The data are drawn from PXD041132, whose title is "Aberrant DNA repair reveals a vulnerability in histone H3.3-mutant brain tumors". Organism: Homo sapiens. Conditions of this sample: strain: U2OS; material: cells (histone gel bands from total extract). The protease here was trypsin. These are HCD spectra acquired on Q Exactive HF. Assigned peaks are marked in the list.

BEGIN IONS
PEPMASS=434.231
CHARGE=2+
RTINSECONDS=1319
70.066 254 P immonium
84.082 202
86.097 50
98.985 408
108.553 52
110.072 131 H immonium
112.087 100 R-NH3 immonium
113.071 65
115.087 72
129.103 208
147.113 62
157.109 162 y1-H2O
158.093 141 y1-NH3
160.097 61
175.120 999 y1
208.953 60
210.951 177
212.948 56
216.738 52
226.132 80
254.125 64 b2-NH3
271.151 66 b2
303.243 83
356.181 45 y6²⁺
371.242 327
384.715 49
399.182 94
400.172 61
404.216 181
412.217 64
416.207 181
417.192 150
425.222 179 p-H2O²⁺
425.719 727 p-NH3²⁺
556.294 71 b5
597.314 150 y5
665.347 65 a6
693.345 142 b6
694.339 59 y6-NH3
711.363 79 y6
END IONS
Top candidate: RNPTSHR
ID confidence: 0.95
Runners-up: none
Mods: none; Calculated monoisotopic mass: 866.4471 Da; Matched intensity: 55%; Cleavages seen: 4 of 6; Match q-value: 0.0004; Species: Homo sapiens; Measured neutral mass: 866.447 Da; Order not shown by the fragments: P3-S5